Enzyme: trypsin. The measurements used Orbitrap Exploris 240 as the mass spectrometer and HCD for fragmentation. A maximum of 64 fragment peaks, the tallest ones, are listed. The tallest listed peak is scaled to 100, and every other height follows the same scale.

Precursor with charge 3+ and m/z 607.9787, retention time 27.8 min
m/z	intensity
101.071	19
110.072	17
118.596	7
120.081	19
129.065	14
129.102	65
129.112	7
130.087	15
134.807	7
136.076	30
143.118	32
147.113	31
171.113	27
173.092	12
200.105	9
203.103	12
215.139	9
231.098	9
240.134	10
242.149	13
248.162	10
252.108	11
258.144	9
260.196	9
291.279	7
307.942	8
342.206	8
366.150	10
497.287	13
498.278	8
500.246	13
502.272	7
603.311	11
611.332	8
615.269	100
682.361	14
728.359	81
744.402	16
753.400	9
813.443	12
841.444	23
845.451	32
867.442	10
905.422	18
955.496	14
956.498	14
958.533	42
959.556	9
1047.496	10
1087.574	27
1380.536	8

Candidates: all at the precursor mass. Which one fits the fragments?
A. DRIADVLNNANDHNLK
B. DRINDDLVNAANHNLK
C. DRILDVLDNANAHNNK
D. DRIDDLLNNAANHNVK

The answer is D.

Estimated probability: 99%
Peak assignments: 147.113 = y1, 497.287 = y4, 611.332 = y5, 682.361 = y6, 753.400 = y7, 867.442 = y8, 500.246 = b4, 615.269 = b5, 728.359 = b6, 841.444 = b7, 955.496 = b8, 129.102 = y1-H2O, 130.087 = y1-NH3, 845.451 = y15-NH3++, 813.443 = a7, 252.108 = internal-NH, 366.150 = internal-NHN, 110.072 = immonium H, 129.112 = immonium R, 956.498 = b8 M+1